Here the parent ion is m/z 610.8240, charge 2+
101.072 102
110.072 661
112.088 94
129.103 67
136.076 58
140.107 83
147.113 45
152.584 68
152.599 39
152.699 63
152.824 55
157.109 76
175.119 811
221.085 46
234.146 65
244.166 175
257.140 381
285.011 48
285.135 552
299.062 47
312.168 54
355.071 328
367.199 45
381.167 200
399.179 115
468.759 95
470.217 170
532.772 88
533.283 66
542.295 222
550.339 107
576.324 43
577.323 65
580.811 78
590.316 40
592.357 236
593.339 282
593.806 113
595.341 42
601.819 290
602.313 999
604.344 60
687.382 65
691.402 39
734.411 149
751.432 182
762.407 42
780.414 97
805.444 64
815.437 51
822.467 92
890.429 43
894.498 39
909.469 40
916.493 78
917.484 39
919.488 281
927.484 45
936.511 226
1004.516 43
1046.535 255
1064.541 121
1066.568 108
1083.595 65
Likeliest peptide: HFNAPSHVRR (confident, 99%)
Mods: none | Calculated monoisotopic mass: 1219.6323 Da | Error: +1.0 ppm | Source protein: Ribosomal protein uL24-like (RPL26L1, Q9UNX3) | Protein's organism: Homo sapiens | Neutral mass: 1219.633 Da | Residues the ladder does not order: P5-V8
Peak identities: y1 175.119, y6 751.432, y7 822.467, y8 936.511, y8++ 468.759, y9 1083.595, y9++ 542.295, b2 285.135, b3 399.179, b4 470.217, b8 890.429, b9 1046.535, y1-H2O 157.109, y6-NH3 734.411, y7-NH3 805.444, y8-NH3 919.488, y9-NH3 1066.568, y9-H2O++ 533.283, b3-H2O 381.167, a2 257.140, p-H2O++ 601.819, p-NH3++ 602.313, int. PSHVR 577.323, imm. H 110.072, imm. R-NH3 112.088

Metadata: Derived from Homo sapiens. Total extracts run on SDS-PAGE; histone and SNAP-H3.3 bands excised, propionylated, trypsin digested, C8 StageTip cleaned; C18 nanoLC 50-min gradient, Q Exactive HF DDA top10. The digestion used trypsin. Setup: Q Exactive HF, HCD.